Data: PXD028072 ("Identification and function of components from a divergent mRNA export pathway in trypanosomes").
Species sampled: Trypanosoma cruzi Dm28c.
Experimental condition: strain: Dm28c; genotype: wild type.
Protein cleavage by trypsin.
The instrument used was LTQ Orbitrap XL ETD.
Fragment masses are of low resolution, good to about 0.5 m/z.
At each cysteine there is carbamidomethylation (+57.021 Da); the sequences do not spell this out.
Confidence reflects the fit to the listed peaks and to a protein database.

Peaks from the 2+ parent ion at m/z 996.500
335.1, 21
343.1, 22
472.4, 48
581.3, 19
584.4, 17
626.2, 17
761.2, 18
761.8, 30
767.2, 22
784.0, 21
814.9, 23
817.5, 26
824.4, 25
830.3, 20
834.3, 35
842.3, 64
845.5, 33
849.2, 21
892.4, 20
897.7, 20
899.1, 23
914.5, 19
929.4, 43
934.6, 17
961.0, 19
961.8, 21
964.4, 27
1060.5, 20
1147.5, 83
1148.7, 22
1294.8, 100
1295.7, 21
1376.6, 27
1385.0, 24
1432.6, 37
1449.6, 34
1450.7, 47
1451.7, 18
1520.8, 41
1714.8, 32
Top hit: LIVTDGVFSMDGDVAPLDK
Probability correct: 0.99
Modifications: none
Monoisotopic mass: 1990.9921 Da
Share of listed intensity explained: 51%
Bond coverage: 8 of 18
Annotation: 1294.8 y12; 1147.5 y11; 472.4 y4; 1450.7 y14; 929.4 y9; 1520.8 b15; 834.3 y16^2; 1449.6 b14; 845.5 b8; 1376.6 y13-NH3; 817.5 a8; 1295.7 y12 isotope; 1060.5 y10; 581.3 b6-H2O; 914.5 b9-H2O; 1451.7 y14 isotope